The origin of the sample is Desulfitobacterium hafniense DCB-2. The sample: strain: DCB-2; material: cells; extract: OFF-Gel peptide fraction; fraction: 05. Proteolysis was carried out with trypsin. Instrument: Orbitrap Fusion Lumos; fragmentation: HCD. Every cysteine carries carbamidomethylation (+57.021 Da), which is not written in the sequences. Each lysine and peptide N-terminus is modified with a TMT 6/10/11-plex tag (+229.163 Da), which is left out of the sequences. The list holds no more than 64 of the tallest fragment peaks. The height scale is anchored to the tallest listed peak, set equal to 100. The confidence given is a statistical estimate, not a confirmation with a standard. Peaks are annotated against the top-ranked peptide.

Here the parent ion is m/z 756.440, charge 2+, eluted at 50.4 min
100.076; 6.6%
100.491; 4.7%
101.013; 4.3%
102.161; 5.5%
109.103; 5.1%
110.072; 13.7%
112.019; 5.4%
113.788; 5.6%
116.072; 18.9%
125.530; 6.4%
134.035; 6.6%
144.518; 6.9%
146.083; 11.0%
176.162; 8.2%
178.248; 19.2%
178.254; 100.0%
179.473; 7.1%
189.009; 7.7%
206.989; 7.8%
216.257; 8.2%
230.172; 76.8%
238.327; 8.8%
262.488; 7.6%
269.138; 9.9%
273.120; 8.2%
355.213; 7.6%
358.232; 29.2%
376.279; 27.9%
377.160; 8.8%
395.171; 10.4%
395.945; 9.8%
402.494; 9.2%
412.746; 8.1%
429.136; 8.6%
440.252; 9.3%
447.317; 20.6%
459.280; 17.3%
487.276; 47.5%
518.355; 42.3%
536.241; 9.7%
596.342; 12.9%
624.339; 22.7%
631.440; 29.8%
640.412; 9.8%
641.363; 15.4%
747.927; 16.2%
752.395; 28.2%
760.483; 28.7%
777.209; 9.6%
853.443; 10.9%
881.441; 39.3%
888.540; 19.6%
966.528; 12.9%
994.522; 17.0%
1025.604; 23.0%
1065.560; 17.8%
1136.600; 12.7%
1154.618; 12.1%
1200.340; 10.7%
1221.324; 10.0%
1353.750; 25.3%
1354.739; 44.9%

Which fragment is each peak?
y1 376.279 | y2 447.317 | y3 518.355 | y4 631.440 | y5 760.483 | y6 888.540 | y7 1025.604 | b1 358.232 | b2 487.276 | b3 624.339 | b4 752.395 | b5 881.441 | b6 994.522 | b7 1065.560 | b8 1136.600 | a2 459.280 | a3 596.342 | a5 853.443 | a6 966.528 | prec-NH3++ 747.927 | int. EHQ-H2O 377.160 | int. EHQ 395.171 | immonium H 110.072 | tag ion 230.172

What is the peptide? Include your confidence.
QEHQEIAAK (confident)